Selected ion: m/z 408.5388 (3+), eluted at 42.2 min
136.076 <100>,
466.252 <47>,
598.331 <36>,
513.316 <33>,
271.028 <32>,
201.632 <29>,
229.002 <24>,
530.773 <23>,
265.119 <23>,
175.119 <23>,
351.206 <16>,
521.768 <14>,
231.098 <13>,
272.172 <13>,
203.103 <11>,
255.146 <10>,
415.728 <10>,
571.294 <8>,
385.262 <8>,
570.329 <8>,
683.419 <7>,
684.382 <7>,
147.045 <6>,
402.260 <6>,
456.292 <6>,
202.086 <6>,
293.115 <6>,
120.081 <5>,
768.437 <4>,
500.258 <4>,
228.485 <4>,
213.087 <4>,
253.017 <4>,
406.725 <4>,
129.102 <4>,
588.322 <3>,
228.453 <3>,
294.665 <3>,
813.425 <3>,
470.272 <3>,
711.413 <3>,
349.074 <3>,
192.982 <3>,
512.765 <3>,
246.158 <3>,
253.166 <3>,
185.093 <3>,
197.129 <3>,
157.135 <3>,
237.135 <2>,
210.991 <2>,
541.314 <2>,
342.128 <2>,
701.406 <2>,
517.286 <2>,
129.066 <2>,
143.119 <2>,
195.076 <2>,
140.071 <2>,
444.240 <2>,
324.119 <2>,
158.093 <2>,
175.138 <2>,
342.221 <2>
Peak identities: 136.08 (Y immonium), 158.09 (y1-NH3), 175.12 (y1), 201.63 (y3(2+)), 203.10 (ET-CO internal), 213.09 (ET-H2O internal), 231.10 (ET internal), 265.12 (a2), 293.12 (b2), 294.67 (y5(2+)), 351.21 (y6(2+)), 402.26 (y3), 406.73 (y7-H2O(2+)), 415.73 (y7(2+)), 466.25 (y8(2+)), 500.26 (y4-NH3), 517.29 (y4), 521.77 (y9-H2O(2+)), 530.77 (y9(2+)), 571.29 (y5-NH3), 588.32 (y5), 684.38 (y6-NH3), 701.41 (y6), 813.43 (y7-NH3)
Likeliest peptide: YETELADARR
Posterior probability: 99%
Formula: C51H82N16O19
Calculated mass: 1222.5942 Da
Precursor mass error: +0.3 ppm
Intensity explained: 58%
Backbone bonds with an ion: 8 of 9
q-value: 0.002
Peptide ends: one end was not made by the enzyme
Stretches of unproven order: A8-R9

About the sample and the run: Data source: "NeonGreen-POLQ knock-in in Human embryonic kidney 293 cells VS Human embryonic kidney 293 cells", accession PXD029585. The biological source of the sample is Homo sapiens. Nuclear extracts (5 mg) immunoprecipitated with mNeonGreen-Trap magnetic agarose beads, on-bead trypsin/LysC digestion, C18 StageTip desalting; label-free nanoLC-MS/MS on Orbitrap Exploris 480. Experimental condition: strain: HEK-293T; material: nuclear extract; extract: mNeonGreen-Trap immunoprecipitation. Peptides were generated by digestion with trypsin. Recorded with HCD fragmentation (instrument: Orbitrap Exploris 480).